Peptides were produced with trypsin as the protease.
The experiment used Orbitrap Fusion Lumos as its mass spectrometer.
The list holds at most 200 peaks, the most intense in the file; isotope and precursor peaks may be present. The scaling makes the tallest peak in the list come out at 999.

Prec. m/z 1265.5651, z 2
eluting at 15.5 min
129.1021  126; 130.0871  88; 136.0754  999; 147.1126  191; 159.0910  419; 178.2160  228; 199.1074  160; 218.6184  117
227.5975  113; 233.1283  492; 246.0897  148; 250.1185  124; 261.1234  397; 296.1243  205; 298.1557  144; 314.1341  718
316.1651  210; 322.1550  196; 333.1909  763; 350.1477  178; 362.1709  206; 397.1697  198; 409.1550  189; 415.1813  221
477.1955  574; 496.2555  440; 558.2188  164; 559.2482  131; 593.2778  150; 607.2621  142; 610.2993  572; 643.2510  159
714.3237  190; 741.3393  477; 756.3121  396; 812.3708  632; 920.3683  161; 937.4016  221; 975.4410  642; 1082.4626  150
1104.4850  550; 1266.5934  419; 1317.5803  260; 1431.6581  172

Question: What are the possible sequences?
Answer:
* YPTDTGSNTYLNVEYAMNYWK: high, 99%

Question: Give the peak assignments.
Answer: 147.1126 = y1, 333.1909 = y2, 496.2555 = y3, 610.2993 = y4, 741.3393 = y5, 812.3708 = y6, 975.4410 = y7, 1104.4850 = y8, 1317.5803 = y10, 261.1234 = b2, 362.1709 = b3, 477.1955 = b4, 937.4016 = b9, 129.1021 = y1-H2O, 130.0871 = y1-NH3, 316.1651 = y2-NH3, 593.2778 = y4-NH3, 920.3683 = b9-NH3, 233.1283 = a2, 199.1074 = int(PT), 246.0897 = int(MN), 296.1243 = int(PTD-H2O), 314.1341 = int(PTD), 322.1550 = int(YW-CO), 350.1477 = int(YW), 409.1550 = int(MNY), 415.1813 = int(PTDT), 136.0754 = imm. Y, 159.0910 = imm. W

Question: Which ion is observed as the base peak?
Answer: The signal at m/z 136.0754 is annotated imm. Y: the immonium ion of tyrosine.